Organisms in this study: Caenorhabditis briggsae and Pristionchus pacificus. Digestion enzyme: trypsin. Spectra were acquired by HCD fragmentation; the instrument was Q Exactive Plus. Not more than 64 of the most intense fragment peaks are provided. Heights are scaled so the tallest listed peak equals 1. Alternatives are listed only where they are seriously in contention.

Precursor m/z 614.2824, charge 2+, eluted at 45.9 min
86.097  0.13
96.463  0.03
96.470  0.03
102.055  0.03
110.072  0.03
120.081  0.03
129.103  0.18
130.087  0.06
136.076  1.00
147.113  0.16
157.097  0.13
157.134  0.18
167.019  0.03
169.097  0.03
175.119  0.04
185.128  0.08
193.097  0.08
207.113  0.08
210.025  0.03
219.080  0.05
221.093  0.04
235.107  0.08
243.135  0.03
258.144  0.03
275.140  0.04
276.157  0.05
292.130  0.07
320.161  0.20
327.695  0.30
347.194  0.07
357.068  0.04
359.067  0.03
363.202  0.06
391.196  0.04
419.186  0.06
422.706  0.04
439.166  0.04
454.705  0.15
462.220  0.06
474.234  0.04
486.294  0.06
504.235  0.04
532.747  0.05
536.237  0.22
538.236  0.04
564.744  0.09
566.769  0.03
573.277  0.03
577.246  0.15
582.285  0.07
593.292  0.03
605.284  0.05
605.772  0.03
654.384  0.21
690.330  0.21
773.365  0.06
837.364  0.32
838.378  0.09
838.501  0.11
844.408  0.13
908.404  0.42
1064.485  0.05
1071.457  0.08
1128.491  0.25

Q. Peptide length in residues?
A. 11 residues long.

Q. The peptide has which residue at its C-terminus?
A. Lysine, written K.

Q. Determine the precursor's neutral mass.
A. Multiplying (m/z − 1.00728) by 2 gives a neutral mass of 1226.550 Da.

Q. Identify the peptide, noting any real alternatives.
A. VGYAM(+15.99)IDDAEK (prob. 0.99)

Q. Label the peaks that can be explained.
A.
imm. L/I: 86.097
imm. E: 102.055
a2: 129.103
y1-NH3: 130.087
imm. Y: 136.076
y1: 147.113
b2: 157.097
internal GY-CO: 193.097
internal YA-CO: 207.113
internal AM(+15.99): 219.080
internal GY: 221.093
internal YA: 235.107
y2-H2O: 258.144
y2: 276.157
internal GYA: 292.130
b3: 320.161
y3: 347.194
a4: 363.202
b4: 391.196
y7²⁺: 419.186
y8-CH4SO²⁺: 422.706
internal GYAM(+15.99): 439.166
y8²⁺: 454.705
y4: 462.220
b5-CH4SO: 474.234
y9-CH4SO²⁺: 504.235
y10-CH4SO²⁺: 532.747
y9²⁺: 536.237
b5: 538.236
y10²⁺: 564.744
y5: 577.246
precursor-CH4SO²⁺: 582.285
precursor-NH3²⁺: 605.772
y6: 690.330
y7-CH4SO: 773.365
y7: 837.364
y8-CH4SO: 844.408
y8: 908.404
y10-CH4SO: 1064.485
y9: 1071.457
y10: 1128.491

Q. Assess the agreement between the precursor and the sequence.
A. The calculated value is m/z 614.2817, and the resulting error is +1.1 ppm.

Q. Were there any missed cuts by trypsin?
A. Missed sites: 0.

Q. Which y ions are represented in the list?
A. y1, y2, y3, y4, y5, y6, y7, y8, y9 and y10.

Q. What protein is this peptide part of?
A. Cysteine synthase (WBGene00098733, A0A2A6B6X3, Pristionchus pacificus), residues 440 to 450.